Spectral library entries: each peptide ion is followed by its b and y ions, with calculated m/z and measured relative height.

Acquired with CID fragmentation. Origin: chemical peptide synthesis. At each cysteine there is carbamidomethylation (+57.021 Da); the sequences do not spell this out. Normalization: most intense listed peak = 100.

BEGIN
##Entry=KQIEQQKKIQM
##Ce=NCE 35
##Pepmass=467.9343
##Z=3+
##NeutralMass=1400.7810
129.084 <0.01> b2++
150.058 <3.70> y1
250.147 <0.32> b4++
257.161 <1.89> b2
260.152 <4.97> y4++
278.117 <3.56> y2
314.177 <2.92> b5++
324.199 <1.12> y5++
370.245 <6.16> b3
378.206 <2.10> b6++
388.228 <4.10> y6++
391.201 <1.71> y3
442.253 <6.99> b7++
452.258 <10.69> y7++
499.287 <8.59> b4
506.301 <5.17> b8++
516.779 <7.36> y8++
519.296 <6.38> y4
562.843 <8.30> b9++
573.321 <25.17> y9++
626.872 <35.18> b10++
627.346 <35.18> b5
637.350 <100.00> y10++
647.391 <5.73> y5
755.405 <2.43> b6
775.449 <1.35> y6
883.500 <1.98> b7
903.508 <0.59> y7
1032.551 <0.61> y8
1124.679 <0.19> b9
END

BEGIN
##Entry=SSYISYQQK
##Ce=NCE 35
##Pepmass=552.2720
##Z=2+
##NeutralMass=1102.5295
175.071 <2.07> b2
275.171 <3.37> y2
338.135 <27.86> b3
383.708 <0.57> y6++
403.230 <7.73> y3
451.219 <36.28> b4
465.240 <51.86> y7++
508.756 <2.19> y8++
538.251 <10.01> b5
566.293 <23.35> y4
653.325 <100.00> y5
701.314 <3.39> b6
766.409 <39.79> y6
829.373 <3.74> b7
929.473 <15.06> y7
957.431 <4.16> b8
1016.505 <0.04> y8
END

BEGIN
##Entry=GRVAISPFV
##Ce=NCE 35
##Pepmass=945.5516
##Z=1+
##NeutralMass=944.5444
265.155 <5.11> y2
313.198 <11.73> b3
362.207 <73.39> y3
384.235 <36.99> b4
449.239 <81.35> y4
497.319 <56.20> b5
562.324 <3.16> y5
584.352 <100.00> b6
633.361 <4.21> y6
681.404 <19.70> b7
732.429 <7.90> y7
828.473 <98.93> b8
888.530 <12.07> y8
END

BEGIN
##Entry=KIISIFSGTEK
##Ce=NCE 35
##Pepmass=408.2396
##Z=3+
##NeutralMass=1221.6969
147.113 <3.08> y1
178.139 <0.10> b3++
189.105 <0.59> y3++
217.616 <0.77> y4++
242.186 <1.58> b2
261.132 <19.48> y5++
276.155 <1.21> y2
278.197 <3.85> b5++
334.666 <51.95> y6++
351.731 <30.57> b6++
355.270 <4.14> b3
377.203 <4.31> y3
391.208 <7.65> y7++
395.247 <33.30> b7++
434.225 <23.03> y4
442.302 <23.06> b4
474.282 <13.06> b9++
491.266 <1.46> y9++
521.257 <62.45> y5
538.803 <7.18> b10++
547.808 <2.83> y10++
555.386 <100.00> b5
668.325 <26.68> y6
702.455 <12.81> b6
781.409 <0.21> y7
789.487 <0.35> b7
846.508 <0.04> b8
868.441 <0.09> y8
947.556 <0.06> b9
END

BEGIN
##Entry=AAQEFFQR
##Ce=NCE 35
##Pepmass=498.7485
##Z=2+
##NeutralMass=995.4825
143.081 <1.13> b2
175.119 <9.25> y1
271.140 <9.52> b3
299.161 <2.00> y4++
303.178 <18.74> y2
363.682 <0.04> y5++
400.183 <16.49> b4
427.711 <100.00> y6++
450.246 <38.38> y3
463.230 <10.84> y7++
547.251 <19.15> b5
597.314 <40.94> y4
694.320 <9.62> b6
726.357 <51.56> y5
822.378 <12.71> b7
854.416 <13.10> y6
925.453 <0.22> y7
END

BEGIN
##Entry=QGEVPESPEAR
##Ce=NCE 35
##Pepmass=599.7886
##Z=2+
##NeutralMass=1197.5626
175.119 <0.09> y1
186.087 <1.19> b2
246.156 <2.88> y2
280.145 <0.27> y5++
315.130 <11.31> b3
375.199 <0.14> y3
393.193 <22.55> y7++
414.198 <19.89> b4
442.727 <1.60> y8++
472.251 <7.57> y4
507.249 <0.35> y9++
511.251 <0.33> b5
535.759 <0.23> y10++
559.283 <7.32> y5
640.294 <1.52> b6
688.326 <2.32> y6
727.326 <1.62> b7
785.379 <100.00> y7
884.447 <10.25> y8
953.421 <1.89> b9
1013.490 <1.42> y9
1024.458 <0.69> b10
1070.511 <0.60> y10
END

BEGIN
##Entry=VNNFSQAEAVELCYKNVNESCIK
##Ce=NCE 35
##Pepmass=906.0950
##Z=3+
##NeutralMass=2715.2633
260.197 <0.01> y2
318.655 <0.04> y5++
328.162 <2.53> b3
420.228 <0.35> y3
425.210 <0.02> y7++
475.230 <4.36> b4
482.232 <0.35> y8++
507.260 <1.65> y4
546.279 <1.01> y9++
562.262 <0.96> b5
627.811 <0.82> y10++
636.302 <0.55> y5
690.321 <2.25> b6
707.826 <4.75> y11++
750.345 <3.56> y6
761.358 <1.85> b7
764.368 <6.46> y12++
828.890 <14.90> y13++
849.413 <1.48> y7
877.414 <1.95> b15++
878.424 <12.22> y14++
890.400 <2.60> b8
913.942 <3.75> y15++
934.436 <0.61> b16++
961.437 <1.38> b9
963.456 <3.36> y8
978.464 <24.62> y16++
983.970 <0.70> b17++
1013.982 <37.87> y17++
1040.991 <0.17> b18++
1060.506 <2.18> b10
1078.012 <23.24> y18++
1091.551 <0.83> y9
1105.513 <0.81> b19++
1121.528 <100.00> y19++
1189.548 <0.80> b11
1195.062 <32.54> y20++
1252.083 <44.36> y21++
1254.615 <2.13> y10
1285.586 <0.51> b22++
1302.632 <1.13> b12
1309.105 <3.04> y22++
1414.645 <0.60> y11
1462.663 <0.19> b13
1527.729 <0.23> y12
1625.726 <0.06> b14
1656.772 <0.20> y13
1753.821 <0.04> b15
1755.840 <0.02> y14
1826.878 <0.05> y15
1867.864 <0.02> b16
END

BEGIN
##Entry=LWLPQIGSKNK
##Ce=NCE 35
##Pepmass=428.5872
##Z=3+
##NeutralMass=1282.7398
131.081 <0.09> y2++
147.113 <0.38> y1
195.129 <0.12> y3++
238.645 <0.14> y4++
261.156 <0.42> y2
267.156 <0.67> y5++
300.171 <28.91> b2
323.698 <0.49> y6++
389.251 <0.66> y3
413.255 <6.50> b3
436.253 <15.26> y8++
476.283 <0.89> y4
492.795 <100.00> y9++
510.307 <0.29> b4
512.303 <0.51> b9++
533.304 <3.39> y5
569.324 <1.53> b10++
585.835 <21.80> y10++
638.366 <1.79> b5
646.388 <1.63> y6
751.450 <0.15> b6
774.447 <0.21> y7
808.472 <0.03> b7
871.500 <0.39> y8
984.584 <0.06> y9
1023.599 <0.03> b9
END

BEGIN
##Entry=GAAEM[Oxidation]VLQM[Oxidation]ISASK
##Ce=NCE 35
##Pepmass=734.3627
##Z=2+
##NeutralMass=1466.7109
234.145 <31.69> y2
305.182 <39.06> y3
329.146 <6.27> b4
392.214 <100.00> y4
447.242 <4.58> y8++
476.181 <16.52> b5
505.298 <31.23> y5
570.294 <22.07> y10++
575.249 <28.71> b6
634.815 <17.92> y11++
652.333 <53.61> y6
670.333 <56.79> y12++
688.333 <52.88> b7
780.392 <72.27> y7
816.392 <24.29> b8
893.476 <73.44> y8
963.427 <21.13> b9
992.544 <31.79> y9
1076.511 <93.80> b10
1139.580 <19.45> y10
1163.543 <52.05> b11
1234.581 <58.30> b12
1268.622 <0.91> y11
1321.613 <25.39> b13
1339.660 <0.36> y12
END

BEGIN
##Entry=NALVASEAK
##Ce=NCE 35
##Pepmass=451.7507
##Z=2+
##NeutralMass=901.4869
147.113 <0.68> y1
186.087 <21.24> b2
218.150 <2.99> y2
253.134 <0.08> y5++
299.171 <61.67> b3
302.669 <0.40> y6++
347.193 <2.43> y3
359.211 <2.43> y7++
394.729 <3.23> y8++
398.240 <42.31> b4
434.225 <13.59> y4
469.277 <5.33> b5
505.262 <65.38> y5
556.309 <1.78> b6
604.330 <100.00> y6
685.352 <1.91> b7
717.414 <66.94> y7
756.389 <1.67> b8
788.451 <1.06> y8
END